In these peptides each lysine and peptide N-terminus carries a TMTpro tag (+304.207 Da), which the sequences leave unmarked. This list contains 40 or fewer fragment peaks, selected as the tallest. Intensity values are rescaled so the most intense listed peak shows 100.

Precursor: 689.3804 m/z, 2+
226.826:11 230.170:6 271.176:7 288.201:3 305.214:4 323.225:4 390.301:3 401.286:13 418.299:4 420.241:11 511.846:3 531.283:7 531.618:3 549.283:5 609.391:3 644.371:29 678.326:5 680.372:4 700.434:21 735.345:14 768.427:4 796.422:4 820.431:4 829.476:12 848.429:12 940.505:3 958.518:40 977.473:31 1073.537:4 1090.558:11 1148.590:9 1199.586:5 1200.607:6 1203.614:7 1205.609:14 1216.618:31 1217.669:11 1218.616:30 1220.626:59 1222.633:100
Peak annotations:
288.20 → y(2)
401.29 → y(3)
700.43 → y(6)
829.48 → y(7)
958.52 → y(8)
420.24 → b(1)
549.28 → b(2)
678.33 → b(3)
735.35 → b(4)
848.43 → b(5)
977.47 → b(6)
1090.56 → b(7)
271.18 → y(2)-NH3
940.51 → y(8)-H2O
820.43 → a(5)
680.37 → parent-H2O^2
305.21 → whole tag
Top hit: DEEGLEIIR [almost certain, 99%]
PTMs: only the fixed ones
Calculated mass: 1376.7472 Da
Matched intensity: 36%
Bond coverage: 7 of 8
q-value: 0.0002
Stretches of unproven order: I8-R9

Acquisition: Peptides were generated by digestion with trypsin. The data come from Orbitrap Fusion Lumos.